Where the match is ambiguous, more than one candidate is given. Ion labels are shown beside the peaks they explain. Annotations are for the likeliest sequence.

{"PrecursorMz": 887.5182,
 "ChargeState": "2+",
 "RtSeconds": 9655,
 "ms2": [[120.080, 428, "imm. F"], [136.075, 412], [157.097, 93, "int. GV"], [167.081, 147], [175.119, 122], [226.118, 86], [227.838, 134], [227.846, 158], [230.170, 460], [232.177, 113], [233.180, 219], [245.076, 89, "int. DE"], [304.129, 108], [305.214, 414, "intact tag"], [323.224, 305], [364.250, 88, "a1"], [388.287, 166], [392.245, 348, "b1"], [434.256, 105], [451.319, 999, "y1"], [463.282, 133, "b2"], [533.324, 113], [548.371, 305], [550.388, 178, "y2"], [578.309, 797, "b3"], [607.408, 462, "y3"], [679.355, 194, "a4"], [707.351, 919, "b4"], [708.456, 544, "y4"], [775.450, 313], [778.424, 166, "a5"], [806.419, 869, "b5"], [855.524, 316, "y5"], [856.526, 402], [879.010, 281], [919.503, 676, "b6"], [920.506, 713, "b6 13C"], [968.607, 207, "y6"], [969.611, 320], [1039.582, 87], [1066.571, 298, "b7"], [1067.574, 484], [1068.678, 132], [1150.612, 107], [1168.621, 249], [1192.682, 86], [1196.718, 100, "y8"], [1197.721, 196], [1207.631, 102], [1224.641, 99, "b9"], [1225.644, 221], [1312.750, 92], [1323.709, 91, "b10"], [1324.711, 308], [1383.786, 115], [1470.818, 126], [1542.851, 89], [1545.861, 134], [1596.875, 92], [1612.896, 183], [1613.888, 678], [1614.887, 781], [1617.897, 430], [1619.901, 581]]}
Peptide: [TMTpro]-SADEVLFTGVK[TMTpro] (0.99)
Modifications: a TMTpro tag on the N-terminus and a TMTpro tag on K11
Elemental formula: C68[13C]14H134N14[15N]4O24
Calculated mass: 1773.0169 Da
Bonds covered: 10 of 10
Source protein: Sorting nexin-5 (SNX5, Q9Y5X3)
Observed mass: 1773.022 Da
Order not fixed by the main ion series: none

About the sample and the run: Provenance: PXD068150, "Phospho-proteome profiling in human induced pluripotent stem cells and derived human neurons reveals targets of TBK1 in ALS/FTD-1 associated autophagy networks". Species: Homo sapiens. Sample details: method: TMTpro 18-plex, Orbitrap HCD MS2. Enzyme: trypsin. The fragmentation method was HCD.